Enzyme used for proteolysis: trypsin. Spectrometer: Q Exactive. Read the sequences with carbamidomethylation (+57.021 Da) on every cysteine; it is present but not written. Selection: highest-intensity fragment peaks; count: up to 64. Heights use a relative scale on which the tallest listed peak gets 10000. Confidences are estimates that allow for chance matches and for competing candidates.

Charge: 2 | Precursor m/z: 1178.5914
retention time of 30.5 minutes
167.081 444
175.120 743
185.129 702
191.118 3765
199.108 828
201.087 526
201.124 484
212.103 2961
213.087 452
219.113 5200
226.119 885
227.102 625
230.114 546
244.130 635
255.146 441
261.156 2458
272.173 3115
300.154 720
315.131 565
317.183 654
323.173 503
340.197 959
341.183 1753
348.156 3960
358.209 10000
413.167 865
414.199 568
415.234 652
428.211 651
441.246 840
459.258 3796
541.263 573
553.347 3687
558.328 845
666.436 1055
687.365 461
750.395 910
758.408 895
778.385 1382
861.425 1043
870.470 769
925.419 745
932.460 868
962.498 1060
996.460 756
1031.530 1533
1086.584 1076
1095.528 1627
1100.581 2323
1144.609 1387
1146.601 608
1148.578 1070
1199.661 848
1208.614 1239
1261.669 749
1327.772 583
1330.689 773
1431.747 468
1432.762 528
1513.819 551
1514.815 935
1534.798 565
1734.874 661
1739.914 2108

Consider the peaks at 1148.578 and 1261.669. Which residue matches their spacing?
A residue mass of 113.084, that of leucine or isoleucine (L/I), matches the observed gap of 113.091.

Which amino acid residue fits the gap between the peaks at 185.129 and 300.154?
Observed 115.025, residue mass 115.027, matched to aspartate (D).

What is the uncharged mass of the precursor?
From (m/z − 1.00728) × 2 we get 2355.168 Da.

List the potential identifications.
1. IADQVNHM[+15.9949]AVLWGFAEVTPNK (high)

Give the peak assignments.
{"y3": 358.209, "int. FAE": 348.156, "y4": 459.258, "y2": 261.156, "y3-NH3": 341.183, "b10": 1095.528, "b10-CH4SO": 1031.530, "b11-CH4SO": 1144.609, "b7": 778.385, "b11": 1208.614, "y10": 1148.578, "y9": 962.498, "b8-CH4SO": 861.425, "y3-H2O": 340.197, "a7": 750.395, "y7": 758.408, "b9-CH4SO": 932.460, "y5": 558.328, "y4-H2O": 441.246, "b12-CH4SO": 1330.689, "b9": 996.460, "y11": 1261.669, "b8": 925.419, "b3": 300.154, "b2": 185.129, "b16-CH4SO": 1734.874, "b4": 428.211, "y2-NH3": 244.130, "prec-CH4SO^2+": 1146.601, "int. ADQV": 414.199, "int. ADQ": 315.131, "y6": 687.365}

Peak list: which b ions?
b2, b3, b4, b7, b8, b9, b10 and b11.